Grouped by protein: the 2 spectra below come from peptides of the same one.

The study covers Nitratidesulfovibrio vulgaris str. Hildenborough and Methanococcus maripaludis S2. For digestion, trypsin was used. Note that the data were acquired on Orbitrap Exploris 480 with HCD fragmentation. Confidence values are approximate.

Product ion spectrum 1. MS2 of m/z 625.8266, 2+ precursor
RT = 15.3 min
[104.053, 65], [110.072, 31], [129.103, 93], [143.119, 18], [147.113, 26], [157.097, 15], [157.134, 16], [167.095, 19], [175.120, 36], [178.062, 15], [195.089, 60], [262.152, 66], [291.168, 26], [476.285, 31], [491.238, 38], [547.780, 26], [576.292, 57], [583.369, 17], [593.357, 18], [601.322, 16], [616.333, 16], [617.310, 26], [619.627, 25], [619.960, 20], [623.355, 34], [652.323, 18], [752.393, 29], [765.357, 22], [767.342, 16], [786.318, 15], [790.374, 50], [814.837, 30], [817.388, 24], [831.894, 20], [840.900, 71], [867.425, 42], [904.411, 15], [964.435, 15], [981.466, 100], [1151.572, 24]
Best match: VGINDEFGKSGK, almost certain
Assigned peaks: a2 (129.103) | y1 (147.113) | b2 (157.097) | y3 (291.168) | y5 (476.285) | y9^2+ (491.238) | y10^2+ (547.780) | y11^2+ (576.292) | prec-17^2+ (617.310) | y6 (623.355) | y7 (752.393) | y8 (867.425) | y9-17 (964.435) | y9 (981.466) | y11 (1151.572)

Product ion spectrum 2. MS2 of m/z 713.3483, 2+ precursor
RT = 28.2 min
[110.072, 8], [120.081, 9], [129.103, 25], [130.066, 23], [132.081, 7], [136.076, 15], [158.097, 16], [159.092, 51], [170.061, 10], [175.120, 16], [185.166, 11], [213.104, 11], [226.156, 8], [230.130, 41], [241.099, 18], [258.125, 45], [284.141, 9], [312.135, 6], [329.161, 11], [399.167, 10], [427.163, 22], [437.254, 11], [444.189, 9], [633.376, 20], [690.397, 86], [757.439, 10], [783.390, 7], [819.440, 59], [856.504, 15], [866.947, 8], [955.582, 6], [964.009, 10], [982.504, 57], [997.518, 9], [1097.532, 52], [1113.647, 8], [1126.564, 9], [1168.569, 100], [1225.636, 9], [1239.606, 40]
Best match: WAADYEGPVYVR, almost certain
Assigned peaks: Imm-Y (136.076) | Imm-W (159.092) | y1 (175.120) | a2 (230.130) | b2 (258.125) | b3 (329.161) | y3 (437.254) | b4 (444.189) | y5 (633.376) | y6 (690.397) | y7 (819.440) | y8 (982.504) | y9 (1097.532) | y10 (1168.569) | y11 (1239.606)

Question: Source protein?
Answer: Transketoloase, C terminal half (MMP1113, Q6LY78, Methanococcus maripaludis).

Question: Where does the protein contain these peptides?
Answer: WAADYEGPVYVR (152-163), VGINDEFGKSGK (276-287).

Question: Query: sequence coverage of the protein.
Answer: They cover 24 of 312 residues (8%).